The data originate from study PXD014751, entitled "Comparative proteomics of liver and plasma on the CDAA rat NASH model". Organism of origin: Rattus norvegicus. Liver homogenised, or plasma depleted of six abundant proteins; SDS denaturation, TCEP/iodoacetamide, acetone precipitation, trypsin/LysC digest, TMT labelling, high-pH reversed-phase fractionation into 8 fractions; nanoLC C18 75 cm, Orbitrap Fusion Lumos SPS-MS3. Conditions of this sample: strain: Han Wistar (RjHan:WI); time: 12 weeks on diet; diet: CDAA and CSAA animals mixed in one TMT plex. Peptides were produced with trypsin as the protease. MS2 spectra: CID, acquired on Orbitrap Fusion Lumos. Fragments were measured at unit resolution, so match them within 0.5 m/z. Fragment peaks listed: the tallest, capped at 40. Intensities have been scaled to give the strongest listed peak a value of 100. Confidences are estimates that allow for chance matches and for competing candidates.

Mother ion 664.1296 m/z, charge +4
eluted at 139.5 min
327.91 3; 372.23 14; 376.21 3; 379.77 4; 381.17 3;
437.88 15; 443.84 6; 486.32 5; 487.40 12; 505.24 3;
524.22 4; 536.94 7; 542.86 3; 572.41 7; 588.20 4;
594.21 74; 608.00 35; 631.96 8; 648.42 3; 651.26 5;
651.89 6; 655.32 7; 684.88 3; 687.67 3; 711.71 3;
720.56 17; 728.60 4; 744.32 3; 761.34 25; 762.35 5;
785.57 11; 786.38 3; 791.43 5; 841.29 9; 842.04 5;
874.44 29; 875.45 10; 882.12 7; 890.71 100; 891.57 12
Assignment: [TMT6plex]-ASNTSALPINQIAAVSQRPEK[TMT6plex]
Certainty: firm, 99%
Elemental formula: C109[13C]8H199N31[15N]2O36; Share of listed intensity explained: 77%; Cleavages seen: 10 of 20; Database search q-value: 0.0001; From protein: Trifunctional enzyme subunit alpha, mitochondrial (Hadha, Q64428); Observed mass: 2652.489 Da; Cleavage: one end was not made by the enzyme; Order taken from the database: A1-A6, Q11-I12, S16-P19
Fragment ions: [(890.71, "y14²⁺"), (594.21, "y14³⁺"), (608.00, "y9²⁺"), (874.44, "b7"), (761.34, "b6"), (720.56, "b12²⁺"), (437.88, "b7²⁺ or y10-NH3³⁺"), (487.40, "y6²⁺ or y2-H2O"), (785.57, "y12²⁺"), (875.45, "b7 13C"), (841.29, "b15²⁺"), (631.96, "y15³⁺"), (762.35, "b6 13C"), (842.04, "y13²⁺"), (791.43, "b14²⁺"), (728.60, "y11²⁺"), (505.24, "y2"), (376.21, "y1")]